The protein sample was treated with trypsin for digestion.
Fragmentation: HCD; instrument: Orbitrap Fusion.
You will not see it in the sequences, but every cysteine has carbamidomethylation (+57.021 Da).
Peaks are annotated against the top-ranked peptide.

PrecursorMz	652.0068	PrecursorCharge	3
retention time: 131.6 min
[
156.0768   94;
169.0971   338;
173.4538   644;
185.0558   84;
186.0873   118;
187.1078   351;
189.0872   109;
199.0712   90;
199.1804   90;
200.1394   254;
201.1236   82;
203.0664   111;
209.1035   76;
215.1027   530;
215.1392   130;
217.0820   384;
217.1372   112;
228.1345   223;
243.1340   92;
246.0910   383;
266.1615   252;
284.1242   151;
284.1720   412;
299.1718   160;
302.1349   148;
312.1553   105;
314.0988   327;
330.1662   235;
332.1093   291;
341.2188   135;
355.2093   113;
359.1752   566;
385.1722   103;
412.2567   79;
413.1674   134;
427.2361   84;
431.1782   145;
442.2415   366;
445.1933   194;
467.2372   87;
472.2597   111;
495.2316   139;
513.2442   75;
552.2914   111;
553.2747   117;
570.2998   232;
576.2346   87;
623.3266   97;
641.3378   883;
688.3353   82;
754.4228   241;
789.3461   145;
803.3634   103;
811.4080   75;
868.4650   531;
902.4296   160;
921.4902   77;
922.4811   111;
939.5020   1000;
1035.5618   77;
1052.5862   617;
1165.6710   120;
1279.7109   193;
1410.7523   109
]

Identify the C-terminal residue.
Lysine (K)

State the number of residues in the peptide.
It contains 18 residues.

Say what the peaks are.
939.50 (y9), 641.34 (y6), 1052.59 (y10), 359.18 (internal-IMN), 868.47 (y8), 215.10 (b2), 284.17 (y2), 217.08 (internal-SE), 246.09 (internal-MN), 442.24 (y4), 187.11 (a2), 314.10 (internal-DSE-H2O), 332.11 (internal-DSE), 200.14 (internal-NL-CO), 266.16 (y2-H2O), 754.42 (y7), 330.17 (internal-SEI), 570.30 (y5), 228.13 (internal-NL), 445.19 (internal-DSEI), 1279.71 (y12), 299.17 (internal-LAN), 902.43 (b8), 284.12 (b3-H2O), 302.13 (b3), 789.35 (b7), 431.18 (b4), 341.22 (internal-NLL), 413.17 (b4-H2O), 215.14 (internal-EI-CO), 1165.67 (y11), 186.09 (internal-AN), 553.27 (y5-NH3), 355.21 (y3), 203.07 (internal-DS), 472.26 (internal-IMNL), 552.29 (y5-H2O), 922.48 (y9-NH3), 189.09 (internal-SE-CO), 1410.75 (y13), 312.16 (internal-SEI-H2O), 623.33 (y6-H2O), 243.13 (internal-EI), 199.07 (internal-SE-H2O), 185.06 (internal-DS-H2O), 412.26 (internal-NLLA), 921.49 (y9-H2O), 1035.56 (y10-NH3), 209.10 (internal-AH)

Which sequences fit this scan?
VDSEIMNLLANIAQSAHK
Conf.: almost certain, 99%

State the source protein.
Adenylosuccinate lyase (purB, D5RBX9), residues 240 to 257.

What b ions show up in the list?
b2, b3, b4, b7 and b8.

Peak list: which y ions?
y2, y3, y4, y5, y6, y7, y8, y9, y10, y11, y12 and y13.